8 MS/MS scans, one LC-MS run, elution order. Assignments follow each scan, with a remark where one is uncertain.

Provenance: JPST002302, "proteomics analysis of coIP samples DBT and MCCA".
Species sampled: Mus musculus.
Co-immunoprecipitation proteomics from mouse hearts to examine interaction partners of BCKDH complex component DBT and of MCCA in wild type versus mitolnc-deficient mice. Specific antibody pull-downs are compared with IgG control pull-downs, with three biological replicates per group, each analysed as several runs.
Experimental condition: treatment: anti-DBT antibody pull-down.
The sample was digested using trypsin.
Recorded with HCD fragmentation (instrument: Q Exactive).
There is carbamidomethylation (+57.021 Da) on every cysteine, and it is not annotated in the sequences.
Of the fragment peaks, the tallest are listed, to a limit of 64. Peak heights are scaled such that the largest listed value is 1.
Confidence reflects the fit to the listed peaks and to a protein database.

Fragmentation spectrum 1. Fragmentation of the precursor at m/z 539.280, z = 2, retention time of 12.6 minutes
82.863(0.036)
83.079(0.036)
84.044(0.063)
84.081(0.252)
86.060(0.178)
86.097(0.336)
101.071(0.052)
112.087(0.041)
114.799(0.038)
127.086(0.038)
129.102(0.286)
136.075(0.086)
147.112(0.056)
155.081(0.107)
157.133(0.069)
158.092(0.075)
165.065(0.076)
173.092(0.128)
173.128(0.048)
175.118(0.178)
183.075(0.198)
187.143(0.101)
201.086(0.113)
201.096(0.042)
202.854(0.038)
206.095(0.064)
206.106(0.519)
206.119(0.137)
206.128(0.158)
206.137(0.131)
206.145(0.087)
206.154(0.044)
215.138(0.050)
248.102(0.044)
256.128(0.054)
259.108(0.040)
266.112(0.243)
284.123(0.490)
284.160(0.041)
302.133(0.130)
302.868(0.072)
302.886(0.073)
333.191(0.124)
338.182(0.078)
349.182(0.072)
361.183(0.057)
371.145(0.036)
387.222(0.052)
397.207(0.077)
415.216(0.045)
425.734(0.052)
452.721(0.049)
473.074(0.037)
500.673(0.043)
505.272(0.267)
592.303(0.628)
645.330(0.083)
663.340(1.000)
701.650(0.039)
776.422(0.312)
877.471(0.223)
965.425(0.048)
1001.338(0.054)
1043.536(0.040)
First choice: (+42.01)-ASTLASGVSSR (confidence 85%)
Interpreted peaks:
82.863(0.036) = n/a
83.079(0.036) = n/a
84.044(0.063) = n/a
84.081(0.252) = n/a
86.060(0.178) = a1
86.097(0.336) = imm. L/I
101.071(0.052) = n/a
112.087(0.041) = imm. R-NH3
114.799(0.038) = n/a
127.086(0.038) = n/a
129.102(0.286) = n/a
136.075(0.086) = n/a
147.112(0.056) = n/a
155.081(0.107) = n/a
157.133(0.069) = n/a
158.092(0.075) = y1-NH3
165.065(0.076) = n/a
173.092(0.128) = a2
173.128(0.048) = n/a
175.118(0.178) = y1
183.075(0.198) = b2-H2O
187.143(0.101) = internal TL-CO
201.086(0.113) = b2
201.096(0.042) = n/a
202.854(0.038) = n/a
206.095(0.064) = n/a
206.106(0.519) = n/a
206.119(0.137) = n/a
206.128(0.158) = n/a
206.137(0.131) = n/a
206.145(0.087) = n/a
206.154(0.044) = n/a
215.138(0.050) = internal TL
248.102(0.044) = n/a
256.128(0.054) = n/a
259.108(0.040) = n/a
266.112(0.243) = n/a
284.123(0.490) = b3-H2O
284.160(0.041) = n/a
302.133(0.130) = b3
302.868(0.072) = n/a
302.886(0.073) = n/a
333.191(0.124) = n/a
338.182(0.078) = n/a
349.182(0.072) = y3
361.183(0.057) = n/a
371.145(0.036) = n/a
387.222(0.052) = a4
397.207(0.077) = b4-H2O
415.216(0.045) = b4
425.734(0.052) = n/a
452.721(0.049) = n/a
473.074(0.037) = n/a
500.673(0.043) = n/a
505.272(0.267) = y5
592.303(0.628) = y6
645.330(0.083) = y7-H2O
663.340(1.000) = y7
701.650(0.039) = n/a
776.422(0.312) = y8
877.471(0.223) = y9
965.425(0.048) = n/a
1001.338(0.054) = n/a
1043.536(0.040) = n/a

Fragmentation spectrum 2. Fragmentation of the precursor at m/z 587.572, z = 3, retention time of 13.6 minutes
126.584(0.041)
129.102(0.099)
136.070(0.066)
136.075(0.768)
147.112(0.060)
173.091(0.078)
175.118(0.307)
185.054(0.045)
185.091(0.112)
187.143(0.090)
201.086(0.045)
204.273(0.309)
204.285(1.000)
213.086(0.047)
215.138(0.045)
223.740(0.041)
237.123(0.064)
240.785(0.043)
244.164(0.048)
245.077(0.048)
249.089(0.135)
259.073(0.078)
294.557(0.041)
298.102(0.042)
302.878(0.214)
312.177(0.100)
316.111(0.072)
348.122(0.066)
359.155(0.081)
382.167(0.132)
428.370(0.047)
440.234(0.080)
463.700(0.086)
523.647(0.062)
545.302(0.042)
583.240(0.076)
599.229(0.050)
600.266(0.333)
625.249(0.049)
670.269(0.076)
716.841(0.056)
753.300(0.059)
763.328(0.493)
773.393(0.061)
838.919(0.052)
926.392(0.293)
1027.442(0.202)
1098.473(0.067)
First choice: M(+15.99)EAEDAATYYCHQR (confidence 99%)
Peptide ends: one end was not made by the enzyme
Interpreted peaks:
126.584(0.041) = n/a
129.102(0.099) = n/a
136.070(0.066) = n/a
136.075(0.768) = imm. Y
147.112(0.060) = n/a
173.091(0.078) = internal AT
175.118(0.307) = y1
185.054(0.045) = n/a
185.091(0.112) = n/a
187.143(0.090) = n/a
201.086(0.045) = internal EA
204.273(0.309) = n/a
204.285(1.000) = n/a
213.086(0.047) = b2-CH4SO
215.138(0.045) = n/a
223.740(0.041) = n/a
237.123(0.064) = n/a
240.785(0.043) = n/a
244.164(0.048) = n/a
245.077(0.048) = internal ED
249.089(0.135) = a2
259.073(0.078) = b2-H2O
294.557(0.041) = n/a
298.102(0.042) = internal AED-H2O
302.878(0.214) = n/a
312.177(0.100) = n/a
316.111(0.072) = internal AED
348.122(0.066) = b3
359.155(0.081) = internal DAAT
382.167(0.132) = y5++
428.370(0.047) = n/a
440.234(0.080) = y3
463.700(0.086) = y6++
523.647(0.062) = n/a
545.302(0.042) = n/a
583.240(0.076) = y4-NH3
599.229(0.050) = b6-CH4SO
600.266(0.333) = y4
625.249(0.049) = n/a
670.269(0.076) = b7-CH4SO
716.841(0.056) = n/a
753.300(0.059) = n/a
763.328(0.493) = y5
773.393(0.061) = n/a
838.919(0.052) = n/a
926.392(0.293) = y6
1027.442(0.202) = y7
1098.473(0.067) = y8

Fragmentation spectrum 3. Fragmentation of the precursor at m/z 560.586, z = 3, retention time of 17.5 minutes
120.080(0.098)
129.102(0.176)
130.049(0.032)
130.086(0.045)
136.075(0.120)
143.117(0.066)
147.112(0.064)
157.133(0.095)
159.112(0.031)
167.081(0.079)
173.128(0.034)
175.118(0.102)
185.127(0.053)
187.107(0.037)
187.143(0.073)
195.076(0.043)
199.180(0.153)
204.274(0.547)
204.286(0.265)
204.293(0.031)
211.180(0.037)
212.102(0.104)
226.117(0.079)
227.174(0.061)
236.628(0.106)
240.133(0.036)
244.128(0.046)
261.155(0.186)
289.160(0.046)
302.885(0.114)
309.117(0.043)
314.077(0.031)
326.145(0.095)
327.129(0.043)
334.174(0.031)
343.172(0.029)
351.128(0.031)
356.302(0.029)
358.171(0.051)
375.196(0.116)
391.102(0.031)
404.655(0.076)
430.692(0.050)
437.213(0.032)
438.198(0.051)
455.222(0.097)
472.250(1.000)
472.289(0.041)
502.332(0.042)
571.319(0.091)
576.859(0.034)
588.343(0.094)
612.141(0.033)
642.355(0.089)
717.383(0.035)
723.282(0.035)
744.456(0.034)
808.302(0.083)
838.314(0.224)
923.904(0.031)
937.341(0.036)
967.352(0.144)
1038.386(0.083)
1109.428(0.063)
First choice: LIASVADDEAAVPNNK plus an iron(III) ion in place of three protons (+52.911 Da), site not determined (confidence 90%)
Taxon: Mus musculus
Interpreted peaks:
120.080(0.098) = n/a
129.102(0.176) = y1-H2O
130.049(0.032) = n/a
130.086(0.045) = y1-NH3
136.075(0.120) = n/a
143.117(0.066) = n/a
147.112(0.064) = y1
157.133(0.095) = internal IA-CO
159.112(0.031) = internal SV-CO
167.081(0.079) = n/a
173.128(0.034) = n/a
175.118(0.102) = n/a
185.127(0.053) = internal IA
187.107(0.037) = internal SV
187.143(0.073) = n/a
195.076(0.043) = n/a
199.180(0.153) = a2
204.274(0.547) = n/a
204.286(0.265) = n/a
204.293(0.031) = n/a
211.180(0.037) = n/a
212.102(0.104) = internal PN
226.117(0.079) = n/a
227.174(0.061) = b2
236.628(0.106) = y4++
240.133(0.036) = n/a
244.128(0.046) = y2-NH3
261.155(0.186) = y2
289.160(0.046) = n/a
302.885(0.114) = n/a
309.117(0.043) = n/a
314.077(0.031) = n/a
326.145(0.095) = internal PNN
327.129(0.043) = n/a
334.174(0.031) = n/a
343.172(0.029) = n/a
351.128(0.031) = n/a
356.302(0.029) = n/a
358.171(0.051) = y3-NH3
375.196(0.116) = y3
391.102(0.031) = n/a
404.655(0.076) = n/a
430.692(0.050) = n/a
437.213(0.032) = n/a
438.198(0.051) = n/a
455.222(0.097) = y4-NH3
472.250(1.000) = y4
472.289(0.041) = n/a
502.332(0.042) = n/a
571.319(0.091) = y5
576.859(0.034) = n/a
588.343(0.094) = n/a
612.141(0.033) = n/a
642.355(0.089) = y6
717.383(0.035) = n/a
723.282(0.035) = b7
744.456(0.034) = n/a
808.302(0.083) = n/a
838.314(0.224) = b8
923.904(0.031) = n/a
937.341(0.036) = n/a
967.352(0.144) = b9
1038.386(0.083) = b10
1109.428(0.063) = b11

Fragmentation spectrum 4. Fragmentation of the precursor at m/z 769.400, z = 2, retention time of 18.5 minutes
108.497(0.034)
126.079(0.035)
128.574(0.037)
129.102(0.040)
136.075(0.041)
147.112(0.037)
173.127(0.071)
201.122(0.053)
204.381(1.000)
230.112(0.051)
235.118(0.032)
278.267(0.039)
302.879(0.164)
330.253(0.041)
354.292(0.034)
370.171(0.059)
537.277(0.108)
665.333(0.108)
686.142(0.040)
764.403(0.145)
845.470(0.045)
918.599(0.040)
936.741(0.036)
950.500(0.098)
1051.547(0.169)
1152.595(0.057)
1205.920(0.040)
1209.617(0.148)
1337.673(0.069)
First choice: VTQGTTSVVQSFNR(+14.02) (confidence 85%)
Interpreted peaks:
108.497(0.034) = n/a
126.079(0.035) = n/a
128.574(0.037) = n/a
129.102(0.040) = n/a
136.075(0.041) = n/a
147.112(0.037) = n/a
173.127(0.071) = a2
201.122(0.053) = b2
204.381(1.000) = n/a
230.112(0.051) = n/a
235.118(0.032) = n/a
278.267(0.039) = n/a
302.879(0.164) = n/a
330.253(0.041) = n/a
354.292(0.034) = n/a
370.171(0.059) = n/a
537.277(0.108) = y4
665.333(0.108) = y5
686.142(0.040) = n/a
764.403(0.145) = y6
845.470(0.045) = n/a
918.599(0.040) = n/a
936.741(0.036) = n/a
950.500(0.098) = y8
1051.547(0.169) = y9
1152.595(0.057) = y10
1205.920(0.040) = n/a
1209.617(0.148) = y11
1337.673(0.069) = y12

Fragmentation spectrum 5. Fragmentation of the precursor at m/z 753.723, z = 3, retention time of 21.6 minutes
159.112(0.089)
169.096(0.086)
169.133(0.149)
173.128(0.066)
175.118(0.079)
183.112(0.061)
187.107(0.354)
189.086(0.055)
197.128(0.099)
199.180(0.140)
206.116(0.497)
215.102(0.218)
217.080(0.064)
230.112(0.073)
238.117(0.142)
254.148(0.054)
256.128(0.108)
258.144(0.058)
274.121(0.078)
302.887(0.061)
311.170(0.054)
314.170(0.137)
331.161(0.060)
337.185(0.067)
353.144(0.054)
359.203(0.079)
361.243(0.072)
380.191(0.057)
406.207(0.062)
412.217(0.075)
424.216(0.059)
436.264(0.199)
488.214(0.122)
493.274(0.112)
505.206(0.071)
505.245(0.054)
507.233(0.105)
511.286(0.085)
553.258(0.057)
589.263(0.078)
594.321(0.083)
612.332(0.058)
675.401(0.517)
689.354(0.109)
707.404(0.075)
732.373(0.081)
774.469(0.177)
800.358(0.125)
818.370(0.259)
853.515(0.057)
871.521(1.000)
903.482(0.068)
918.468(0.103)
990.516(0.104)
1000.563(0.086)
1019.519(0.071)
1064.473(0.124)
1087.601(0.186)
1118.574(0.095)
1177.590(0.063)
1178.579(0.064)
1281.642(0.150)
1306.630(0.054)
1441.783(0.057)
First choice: unassigned

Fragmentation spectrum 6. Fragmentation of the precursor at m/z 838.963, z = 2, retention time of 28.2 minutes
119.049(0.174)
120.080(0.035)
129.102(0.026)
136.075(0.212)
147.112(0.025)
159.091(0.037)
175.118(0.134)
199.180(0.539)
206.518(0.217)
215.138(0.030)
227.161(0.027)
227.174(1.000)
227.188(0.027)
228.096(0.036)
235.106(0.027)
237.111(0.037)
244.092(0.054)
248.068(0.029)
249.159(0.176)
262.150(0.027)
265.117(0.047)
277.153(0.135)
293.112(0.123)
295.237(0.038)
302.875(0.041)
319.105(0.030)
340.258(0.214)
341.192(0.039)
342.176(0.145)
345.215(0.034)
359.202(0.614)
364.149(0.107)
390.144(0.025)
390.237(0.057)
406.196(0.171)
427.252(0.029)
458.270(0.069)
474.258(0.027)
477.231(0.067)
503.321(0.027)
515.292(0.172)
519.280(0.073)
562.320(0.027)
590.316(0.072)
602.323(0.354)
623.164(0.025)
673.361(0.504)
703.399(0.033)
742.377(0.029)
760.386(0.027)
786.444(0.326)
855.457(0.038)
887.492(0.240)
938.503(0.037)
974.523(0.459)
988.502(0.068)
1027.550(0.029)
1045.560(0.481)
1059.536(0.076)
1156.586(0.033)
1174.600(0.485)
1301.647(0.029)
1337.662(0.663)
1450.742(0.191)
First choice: LLIYGATSLETGVPSR (confidence 75%)
Interpreted peaks:
119.049(0.174) = n/a
120.080(0.035) = n/a
129.102(0.026) = n/a
136.075(0.212) = imm. Y
147.112(0.025) = n/a
159.091(0.037) = n/a
175.118(0.134) = y1
199.180(0.539) = a2
206.518(0.217) = n/a
215.138(0.030) = n/a
227.161(0.027) = n/a
227.174(1.000) = b2
227.188(0.027) = n/a
228.096(0.036) = n/a
235.106(0.027) = n/a
237.111(0.037) = n/a
244.092(0.054) = n/a
248.068(0.029) = n/a
249.159(0.176) = internal IY-CO
262.150(0.027) = y2
265.117(0.047) = n/a
277.153(0.135) = internal IY
293.112(0.123) = n/a
295.237(0.038) = n/a
302.875(0.041) = n/a
319.105(0.030) = n/a
340.258(0.214) = b3
341.192(0.039) = y3-H2O
342.176(0.145) = y3-NH3
345.215(0.034) = n/a
359.202(0.614) = y3
364.149(0.107) = n/a
390.144(0.025) = n/a
390.237(0.057) = internal LIY
406.196(0.171) = n/a
427.252(0.029) = n/a
458.270(0.069) = y4
474.258(0.027) = n/a
477.231(0.067) = n/a
503.321(0.027) = b4
515.292(0.172) = y5
519.280(0.073) = n/a
562.320(0.027) = n/a
590.316(0.072) = n/a
602.323(0.354) = n/a
623.164(0.025) = n/a
673.361(0.504) = n/a
703.399(0.033) = n/a
742.377(0.029) = n/a
760.386(0.027) = n/a
786.444(0.326) = n/a
855.457(0.038) = n/a
887.492(0.240) = n/a
938.503(0.037) = n/a
974.523(0.459) = n/a
988.502(0.068) = n/a
1027.550(0.029) = n/a
1045.560(0.481) = n/a
1059.536(0.076) = n/a
1156.586(0.033) = y12-H2O
1174.600(0.485) = y12
1301.647(0.029) = n/a
1337.662(0.663) = y13
1450.742(0.191) = y14

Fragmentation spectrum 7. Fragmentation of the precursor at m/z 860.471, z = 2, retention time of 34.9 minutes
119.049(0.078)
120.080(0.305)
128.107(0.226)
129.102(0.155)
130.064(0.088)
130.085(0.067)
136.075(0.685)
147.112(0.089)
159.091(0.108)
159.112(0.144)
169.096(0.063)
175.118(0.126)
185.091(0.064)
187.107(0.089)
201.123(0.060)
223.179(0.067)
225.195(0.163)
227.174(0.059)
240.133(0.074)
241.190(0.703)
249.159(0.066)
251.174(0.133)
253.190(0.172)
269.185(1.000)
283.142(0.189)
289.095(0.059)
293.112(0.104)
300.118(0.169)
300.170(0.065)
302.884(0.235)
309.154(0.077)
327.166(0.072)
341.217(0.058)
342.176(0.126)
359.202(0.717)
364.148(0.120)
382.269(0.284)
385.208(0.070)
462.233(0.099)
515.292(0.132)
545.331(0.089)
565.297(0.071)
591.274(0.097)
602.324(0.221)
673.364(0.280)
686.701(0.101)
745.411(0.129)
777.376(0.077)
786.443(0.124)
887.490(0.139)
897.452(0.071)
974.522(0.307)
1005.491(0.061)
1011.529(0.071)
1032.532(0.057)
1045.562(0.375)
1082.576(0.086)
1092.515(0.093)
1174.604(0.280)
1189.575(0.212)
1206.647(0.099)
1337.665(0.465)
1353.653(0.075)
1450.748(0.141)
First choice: (+42.01)-LLIYSTSNLASGVPSR (confidence 90%)
Taxon: Mus musculus
Interpreted peaks:
119.049(0.078) = n/a
120.080(0.305) = n/a
128.107(0.226) = a1
129.102(0.155) = n/a
130.064(0.088) = n/a
130.085(0.067) = n/a
136.075(0.685) = imm. Y
147.112(0.089) = n/a
159.091(0.108) = n/a
159.112(0.144) = n/a
169.096(0.063) = n/a
175.118(0.126) = y1
185.091(0.064) = internal PS
187.107(0.089) = n/a
201.123(0.060) = n/a
223.179(0.067) = n/a
225.195(0.163) = n/a
227.174(0.059) = internal LI
240.133(0.074) = n/a
241.190(0.703) = a2
249.159(0.066) = n/a
251.174(0.133) = b2-H2O
253.190(0.172) = n/a
269.185(1.000) = b2
283.142(0.189) = n/a
289.095(0.059) = n/a
293.112(0.104) = n/a
300.118(0.169) = n/a
300.170(0.065) = n/a
302.884(0.235) = n/a
309.154(0.077) = n/a
327.166(0.072) = n/a
341.217(0.058) = n/a
342.176(0.126) = y3-NH3
359.202(0.717) = y3
364.148(0.120) = n/a
382.269(0.284) = b3
385.208(0.070) = n/a
462.233(0.099) = n/a
515.292(0.132) = y5
545.331(0.089) = b4
565.297(0.071) = n/a
591.274(0.097) = n/a
602.324(0.221) = y6
673.364(0.280) = y7
686.701(0.101) = n/a
745.411(0.129) = n/a
777.376(0.077) = n/a
786.443(0.124) = y8
887.490(0.139) = n/a
897.452(0.071) = n/a
974.522(0.307) = n/a
1005.491(0.061) = n/a
1011.529(0.071) = n/a
1032.532(0.057) = n/a
1045.562(0.375) = n/a
1082.576(0.086) = n/a
1092.515(0.093) = n/a
1174.604(0.280) = n/a
1189.575(0.212) = n/a
1206.647(0.099) = n/a
1337.665(0.465) = n/a
1353.653(0.075) = n/a
1450.748(0.141) = n/a

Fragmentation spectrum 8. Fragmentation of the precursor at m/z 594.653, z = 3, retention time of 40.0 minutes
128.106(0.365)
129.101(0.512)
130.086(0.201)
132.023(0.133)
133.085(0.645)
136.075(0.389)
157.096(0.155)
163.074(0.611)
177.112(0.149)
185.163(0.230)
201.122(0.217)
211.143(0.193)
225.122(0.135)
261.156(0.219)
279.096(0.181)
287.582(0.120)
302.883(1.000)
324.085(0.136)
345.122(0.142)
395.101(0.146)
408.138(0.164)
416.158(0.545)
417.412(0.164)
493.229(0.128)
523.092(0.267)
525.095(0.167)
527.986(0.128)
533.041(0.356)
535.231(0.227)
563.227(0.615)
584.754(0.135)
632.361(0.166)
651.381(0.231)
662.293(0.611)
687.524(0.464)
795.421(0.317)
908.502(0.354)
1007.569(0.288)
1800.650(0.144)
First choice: (+42.01)-GMGGAFVLVLYDEIKK (confidence 90%)
Interpreted peaks:
128.106(0.365) = n/a
129.101(0.512) = y1-H2O
130.086(0.201) = y1-NH3
132.023(0.133) = n/a
133.085(0.645) = n/a
136.075(0.389) = imm. Y
157.096(0.155) = n/a
163.074(0.611) = n/a
177.112(0.149) = n/a
185.163(0.230) = n/a
201.122(0.217) = n/a
211.143(0.193) = n/a
225.122(0.135) = n/a
261.156(0.219) = n/a
279.096(0.181) = n/a
287.582(0.120) = n/a
302.883(1.000) = n/a
324.085(0.136) = n/a
345.122(0.142) = b4
395.101(0.146) = n/a
408.138(0.164) = internal YDE
416.158(0.545) = b5
417.412(0.164) = n/a
493.229(0.128) = n/a
523.092(0.267) = n/a
525.095(0.167) = n/a
527.986(0.128) = n/a
533.041(0.356) = n/a
535.231(0.227) = a6
563.227(0.615) = b6
584.754(0.135) = n/a
632.361(0.166) = y5
651.381(0.231) = n/a
662.293(0.611) = b7
687.524(0.464) = n/a
795.421(0.317) = y6
908.502(0.354) = y7
1007.569(0.288) = y8
1800.650(0.144) = n/a